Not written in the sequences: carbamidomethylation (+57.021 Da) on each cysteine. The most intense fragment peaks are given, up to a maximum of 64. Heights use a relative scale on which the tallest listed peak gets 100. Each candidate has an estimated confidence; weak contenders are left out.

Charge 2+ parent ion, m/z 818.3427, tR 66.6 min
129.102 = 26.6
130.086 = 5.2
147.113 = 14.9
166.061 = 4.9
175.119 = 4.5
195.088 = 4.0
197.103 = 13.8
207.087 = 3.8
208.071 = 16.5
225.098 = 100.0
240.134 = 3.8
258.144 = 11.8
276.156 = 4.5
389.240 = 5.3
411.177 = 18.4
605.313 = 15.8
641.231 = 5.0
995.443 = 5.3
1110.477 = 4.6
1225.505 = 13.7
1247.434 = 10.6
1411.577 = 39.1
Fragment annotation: 147.113: y1, 276.156: y2, 389.240: y3, 605.313: y5, 995.443: y9, 1110.477: y10, 1225.505: y11, 1411.577: y12, 225.098: b2, 411.177: b3, 641.231: b5, 1247.434: b11, 129.102: y1-H2O, 130.086: y1-NH3, 258.144: y2-H2O, 207.087: b2-H2O, 197.103: a2
Top candidate: SHWDDSTSDSELEK (prob. 99%)
Monoisotopic mass: 1634.6696 Da; Error: +0.7 ppm

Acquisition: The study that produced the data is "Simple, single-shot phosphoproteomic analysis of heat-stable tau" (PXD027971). Organisms in this study: Macaca mulatta and Rattus norvegicus. The sample: material: dorsolateral prefrontal cortex; time: 15.5 years of age; age group: young; extract: heat-stable fraction, total lysate (unenriched). Proteins were digested with trypsin. Note that the instrument was Q Exactive.